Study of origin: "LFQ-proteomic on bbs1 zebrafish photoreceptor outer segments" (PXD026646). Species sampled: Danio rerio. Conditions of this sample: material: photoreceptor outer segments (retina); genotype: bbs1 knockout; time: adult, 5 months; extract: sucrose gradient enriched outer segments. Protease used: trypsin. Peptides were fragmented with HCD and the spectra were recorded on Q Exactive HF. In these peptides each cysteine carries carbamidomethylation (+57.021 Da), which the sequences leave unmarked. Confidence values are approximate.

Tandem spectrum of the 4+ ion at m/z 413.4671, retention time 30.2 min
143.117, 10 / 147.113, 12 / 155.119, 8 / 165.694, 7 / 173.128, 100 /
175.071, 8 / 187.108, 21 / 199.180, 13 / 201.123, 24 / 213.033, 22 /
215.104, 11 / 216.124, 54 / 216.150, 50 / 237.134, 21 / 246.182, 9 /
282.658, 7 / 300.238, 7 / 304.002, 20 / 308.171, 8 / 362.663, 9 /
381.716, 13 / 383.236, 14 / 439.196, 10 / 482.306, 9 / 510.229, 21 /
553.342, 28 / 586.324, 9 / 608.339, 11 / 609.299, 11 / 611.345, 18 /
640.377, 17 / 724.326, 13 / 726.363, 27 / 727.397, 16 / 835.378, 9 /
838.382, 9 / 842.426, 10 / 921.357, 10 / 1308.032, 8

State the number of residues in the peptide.
Residues: 16.

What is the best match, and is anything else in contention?
TVAVHSDVDSSAVHVK
Certainty: firm, 99%

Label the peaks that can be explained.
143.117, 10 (?) / 147.113, 12 (y1) / 155.119, 8 (?) / 165.694, 7 (?) / 173.128, 100 (a2) /
175.071, 8 (?) / 187.108, 21 (?) / 199.180, 13 (?) / 201.123, 24 (b2) / 213.033, 22 (?) /
215.104, 11 (?) / 216.124, 54 (?) / 216.150, 50 (?) / 237.134, 21 (?) / 246.182, 9 (y2) /
282.658, 7 (?) / 300.238, 7 (?) / 304.002, 20 (?) / 308.171, 8 (int AVH) / 362.663, 9 (?) /
381.716, 13 (?) / 383.236, 14 (y3) / 439.196, 10 (?) / 482.306, 9 (y4) / 510.229, 21 (?) /
553.342, 28 (y5) / 586.324, 9 (?) / 608.339, 11 (?) / 609.299, 11 (?) / 611.345, 18 (?) /
640.377, 17 (y6) / 724.326, 13 (?) / 726.363, 27 (?) / 727.397, 16 (y7) / 835.378, 9 (?) /
838.382, 9 (?) / 842.426, 10 (y8) / 921.357, 10 (?) / 1308.032, 8 (?)

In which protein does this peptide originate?
Propionyl-CoA carboxylase alpha chain, mitochondrial (pcca, Q6DGE2), residues 70 to 85.